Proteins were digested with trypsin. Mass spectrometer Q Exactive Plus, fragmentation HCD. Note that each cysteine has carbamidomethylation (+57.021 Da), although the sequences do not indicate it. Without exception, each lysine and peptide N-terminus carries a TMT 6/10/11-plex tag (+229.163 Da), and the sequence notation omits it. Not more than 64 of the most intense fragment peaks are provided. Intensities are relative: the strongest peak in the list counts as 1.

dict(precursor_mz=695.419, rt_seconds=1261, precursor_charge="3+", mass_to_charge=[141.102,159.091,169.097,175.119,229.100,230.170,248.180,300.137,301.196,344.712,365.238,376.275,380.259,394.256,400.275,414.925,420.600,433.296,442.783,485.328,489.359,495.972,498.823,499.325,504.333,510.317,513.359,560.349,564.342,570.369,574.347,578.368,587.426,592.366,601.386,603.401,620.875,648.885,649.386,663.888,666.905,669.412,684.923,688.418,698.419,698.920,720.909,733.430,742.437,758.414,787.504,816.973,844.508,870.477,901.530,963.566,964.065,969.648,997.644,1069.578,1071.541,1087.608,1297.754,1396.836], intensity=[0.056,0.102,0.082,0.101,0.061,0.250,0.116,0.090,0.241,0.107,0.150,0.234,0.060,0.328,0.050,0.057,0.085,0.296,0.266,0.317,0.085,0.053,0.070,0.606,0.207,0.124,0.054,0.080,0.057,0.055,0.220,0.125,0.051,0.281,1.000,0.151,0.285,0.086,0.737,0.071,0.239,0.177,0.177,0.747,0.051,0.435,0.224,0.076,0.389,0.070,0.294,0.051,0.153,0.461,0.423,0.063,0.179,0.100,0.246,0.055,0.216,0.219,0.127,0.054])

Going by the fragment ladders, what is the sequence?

The precursor m/z of 695.419 at charge 3+ translates to a neutral mass of 2083.235 Da.

y ladder from the C-terminus, baseline water + proton = 19.018:
y1 376.275: +357.257 = K(+229.16)
y2 433.296: +57.021 = G
y3 504.333: +71.037 = A
y4 601.386: +97.053 = P
y5 688.418: +87.032 = S
y 844.508: +156.090 = a mass that would fit R, or G + V
y 901.530: +57.022 = G
y 1087.608: +186.078 = W
Last y -> MH+ (whole peptide): 996.63 = residues not identified by this step

b series | from N-terminus | start H+ (1.007):
b1 587.426: +586.419 = K(+229.16) with the terminal +229.16
b3 787.504: +200.078 = a mass that would fit A + E
b5 997.644: +210.140 = a mass that would fit L/I + P
b 1297.754: +300.110 = a mass that would fit H + Y, or N + W
b 1396.836: +99.082 = V

Between the cleavages of b 1297.754 and y 844.508, by the precursor mass: 57.01 = G

Partial sequence: K[gap 200.078][gap 210.140]WGGVSPAGK.

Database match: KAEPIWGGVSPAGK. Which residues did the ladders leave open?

Gap 200.078 -> AE (200.080)
Gap 210.140 -> PI (210.137)
Calculated mass 2083.240 Da; observed 2083.235 Da.

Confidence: 0.99
Assigned peaks: 601.386 [y4], 688.418 [y5], 649.386 [b8++], 499.325 [b5++], 698.920 [b9++], 901.530 [y8], 742.437 [b10++], 394.256 [b3++], 433.296 [y2], 787.504 [b3], 620.875 [b7++], 592.366 [b6++], 442.783 [b4++], 230.170 [cleaved tag], 997.644 [b5], 301.196 [y4++], 376.275 [y1], 1087.608 [y9], 504.333 [y3], 844.508 [y7], 1297.754 [b8], 344.712 [y5++], 159.091 [imm(W)], 969.648 [a5], 169.097 [internal PA], 733.430 [b10-H2O++], 141.102 [internal PA-CO], 1396.836 [b9], 587.426 [b1]